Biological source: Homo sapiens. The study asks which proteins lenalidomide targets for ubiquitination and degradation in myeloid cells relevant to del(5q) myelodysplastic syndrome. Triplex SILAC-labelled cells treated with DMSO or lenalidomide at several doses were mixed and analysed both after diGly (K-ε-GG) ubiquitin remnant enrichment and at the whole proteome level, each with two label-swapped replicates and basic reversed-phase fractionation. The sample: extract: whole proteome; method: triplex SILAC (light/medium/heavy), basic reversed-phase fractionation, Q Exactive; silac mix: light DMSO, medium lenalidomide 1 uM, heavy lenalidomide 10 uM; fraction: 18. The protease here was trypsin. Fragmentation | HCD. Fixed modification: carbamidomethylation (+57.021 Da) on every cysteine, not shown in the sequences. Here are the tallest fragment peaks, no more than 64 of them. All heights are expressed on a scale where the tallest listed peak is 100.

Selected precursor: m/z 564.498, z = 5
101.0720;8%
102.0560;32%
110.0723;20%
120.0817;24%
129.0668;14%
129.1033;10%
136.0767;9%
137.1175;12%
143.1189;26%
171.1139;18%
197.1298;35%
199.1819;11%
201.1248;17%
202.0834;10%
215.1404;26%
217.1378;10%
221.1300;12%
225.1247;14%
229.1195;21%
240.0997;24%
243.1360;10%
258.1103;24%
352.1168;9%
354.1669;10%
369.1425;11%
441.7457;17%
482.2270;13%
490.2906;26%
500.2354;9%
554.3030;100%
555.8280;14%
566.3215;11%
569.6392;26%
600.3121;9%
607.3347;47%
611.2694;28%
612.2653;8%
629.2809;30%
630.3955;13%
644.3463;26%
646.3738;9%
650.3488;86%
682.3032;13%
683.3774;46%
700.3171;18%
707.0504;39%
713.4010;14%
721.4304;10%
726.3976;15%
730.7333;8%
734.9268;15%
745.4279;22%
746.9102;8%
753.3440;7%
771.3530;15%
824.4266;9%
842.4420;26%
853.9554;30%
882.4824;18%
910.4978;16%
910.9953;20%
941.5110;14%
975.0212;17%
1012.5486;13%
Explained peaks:
| m/z | ion |
|---|---|
| 630.40 | y5+ |
| 745.43 | y6+ |
| 882.48 | y7+ |
| 441.75 | y7++ |
| 554.30 | y9++ |
| 853.96 | y14++ |
| 569.64 | y14+++ |
| 910.50 | y15++ |
| 607.33 | y15+++ |
| 975.02 | y16++ |
| 650.35 | y16+++ |
| 683.38 | y17+++ |
| 707.05 | y18+++ |
| 730.73 | y19+++ |
| 243.14 | b2+ |
| 500.24 | b4+ |
| 629.28 | b5+ |
| 700.32 | b6+ |
| 771.35 | b7+ |
| 129.10 | y1-H2O+ |
| 225.12 | b2-H2O+ |
| 354.17 | b3-H2O+ |
| 482.23 | b4-H2O+ |
| 611.27 | b5-H2O+ |
| 682.30 | b6-H2O+ |
| 753.34 | b7-H2O+ |
| 102.06 | a1+ |
| 215.14 | a2+ |
| 143.12 | int(AV-CO) |
| 171.11 | int(AV) |
| 201.12 | int(LS) |
| 229.12 | int(VE) |
| 240.10 | int(EQ-H2O) |
| 258.11 | int(EQ) |
| 101.07 | imm. Q |
| 110.07 | imm. H |
| 911.00 | y15++ isotope |
Best candidate: EIEQEAAVELSQLRDPQHDLDRVK, 0.90
Explained intensity: 70%
Observed mass: 2817.454 Da